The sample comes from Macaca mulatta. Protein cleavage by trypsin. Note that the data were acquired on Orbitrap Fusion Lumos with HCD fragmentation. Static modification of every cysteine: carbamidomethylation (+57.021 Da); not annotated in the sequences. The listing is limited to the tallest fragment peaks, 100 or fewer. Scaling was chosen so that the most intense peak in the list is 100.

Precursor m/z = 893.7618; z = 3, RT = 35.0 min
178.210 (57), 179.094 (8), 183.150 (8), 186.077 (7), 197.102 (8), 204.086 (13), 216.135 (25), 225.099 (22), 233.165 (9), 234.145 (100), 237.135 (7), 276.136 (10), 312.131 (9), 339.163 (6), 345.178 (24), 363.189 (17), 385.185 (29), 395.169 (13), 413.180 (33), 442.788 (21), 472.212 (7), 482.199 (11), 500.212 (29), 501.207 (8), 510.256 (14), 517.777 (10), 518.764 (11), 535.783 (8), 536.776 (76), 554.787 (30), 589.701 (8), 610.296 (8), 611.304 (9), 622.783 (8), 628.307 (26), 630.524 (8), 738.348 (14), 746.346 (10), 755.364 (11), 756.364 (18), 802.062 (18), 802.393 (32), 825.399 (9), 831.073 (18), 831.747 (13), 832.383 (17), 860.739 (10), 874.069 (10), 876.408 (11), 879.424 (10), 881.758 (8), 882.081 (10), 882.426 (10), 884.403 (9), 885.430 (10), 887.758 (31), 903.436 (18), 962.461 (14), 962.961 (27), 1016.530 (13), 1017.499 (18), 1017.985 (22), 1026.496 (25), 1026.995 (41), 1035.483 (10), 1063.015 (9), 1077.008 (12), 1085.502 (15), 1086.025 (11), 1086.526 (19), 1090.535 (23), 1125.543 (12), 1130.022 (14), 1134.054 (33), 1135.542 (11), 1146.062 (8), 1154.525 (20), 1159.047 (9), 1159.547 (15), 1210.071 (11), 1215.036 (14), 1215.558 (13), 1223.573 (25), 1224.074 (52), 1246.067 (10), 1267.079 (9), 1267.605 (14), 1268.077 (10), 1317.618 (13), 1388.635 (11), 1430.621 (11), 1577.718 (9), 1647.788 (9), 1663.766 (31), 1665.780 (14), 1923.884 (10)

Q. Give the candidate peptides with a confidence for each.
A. TSSHSKQFISSTAYNREGSTFESK
Match confidence: 0.99
Competing matches: none in contention

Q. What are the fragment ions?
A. 234.15 y2+, 363.19 y3+, 510.26 y4+, 611.30 y5+, 755.36 y7+, 884.40 y8+, 1317.62 y11+, 1388.64 y12+, 1663.77 y15+, 832.38 y15++, 1923.88 y17+, 962.46 y17++, 1026.50 y18++, 1090.54 y19++, 1134.05 y20++, 802.06 y21+++, 831.07 y22+++, 413.18 b4+, 500.21 b5+, 628.31 b6+, 756.36 b7+, 903.44 b8+, 1016.53 b9+, 962.96 b17++, 1085.50 b20++, 1159.05 b21++, 1223.57 b22++, 1267.08 b23++, 216.14 y2-H2O+, 345.18 y3-H2O+, 1017.50 y18-H2O++, 1017.99 y18-NH3++, 1125.54 y20-NH3++, 395.17 b4-H2O+, 482.20 b5-H2O+, 610.30 b6-H2O+, 738.35 b7-H2O+, 885.43 b8-H2O+, 1086.53 b10-NH3+, 1077.01 b20-NH3++, 385.19 a4+, 887.76 prec-H2O+++, 197.10 internal SH-CO, 225.10 internal SH, 276.14 internal QF, 312.13 internal SSH, 802.39 y21+++ M+1, 1027.00 y18++ M+1, 1159.55 b21++ M+1, 1224.07 b22++ M+1